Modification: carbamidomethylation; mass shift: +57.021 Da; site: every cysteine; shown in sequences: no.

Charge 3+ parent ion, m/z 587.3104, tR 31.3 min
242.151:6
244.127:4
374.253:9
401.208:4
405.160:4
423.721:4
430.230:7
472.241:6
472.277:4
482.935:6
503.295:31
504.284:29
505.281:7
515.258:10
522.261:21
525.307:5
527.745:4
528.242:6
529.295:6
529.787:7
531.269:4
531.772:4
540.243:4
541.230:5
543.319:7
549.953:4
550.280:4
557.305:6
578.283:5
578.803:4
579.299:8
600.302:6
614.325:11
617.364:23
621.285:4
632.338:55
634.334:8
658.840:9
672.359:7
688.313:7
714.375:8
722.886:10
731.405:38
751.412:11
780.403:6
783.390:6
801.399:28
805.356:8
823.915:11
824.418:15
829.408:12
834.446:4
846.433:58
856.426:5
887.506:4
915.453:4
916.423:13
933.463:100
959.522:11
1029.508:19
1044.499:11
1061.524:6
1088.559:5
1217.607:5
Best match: LSDKVEELDVEEAKR
Confidence: almost certain
Modifications: none
Chemical formula: C74H126N20O29
Theoretical neutral mass: 1758.9000 Da
Error: +5.3 ppm
Explained intensity: 53%
Bond coverage: 12 of 14
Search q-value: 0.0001
Measured neutral mass: 1758.909 Da
Peak assignments: 374.253 -> y3, 503.295 -> y4, 632.338 -> y5, 731.405 -> y6, 846.433 -> y7, 423.721 -> y7(2+), 959.522 -> y8, 1088.559 -> y9, 1217.607 -> y10, 658.840 -> y11(2+), 722.886 -> y12(2+), 780.403 -> y13(2+), 823.915 -> y14(2+), 543.319 -> b5, 672.359 -> b6, 801.399 -> b7, 401.208 -> b7(2+), 1029.508 -> b9, 515.258 -> b9(2+), 614.325 -> y5-H2O, 714.375 -> y6-NH3, 829.408 -> y7-NH3, 600.302 -> y10-H2O(2+), 525.307 -> b5-H2O, 783.390 -> b7-H2O, 430.230 -> int(SDKV), 472.241 -> int(DKVE), 824.418 -> y14(2+) isotope

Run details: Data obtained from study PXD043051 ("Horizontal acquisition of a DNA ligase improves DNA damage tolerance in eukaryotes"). The sample analysed here came from Adineta vaga. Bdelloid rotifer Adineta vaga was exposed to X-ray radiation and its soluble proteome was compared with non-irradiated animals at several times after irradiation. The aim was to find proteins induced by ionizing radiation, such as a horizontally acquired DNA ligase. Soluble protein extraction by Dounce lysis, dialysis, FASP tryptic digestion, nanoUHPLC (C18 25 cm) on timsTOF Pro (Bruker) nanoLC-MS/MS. Experimental condition: material: whole animal soluble protein extract. Digestion protease: trypsin. The spectra were recorded on timsTOF Pro.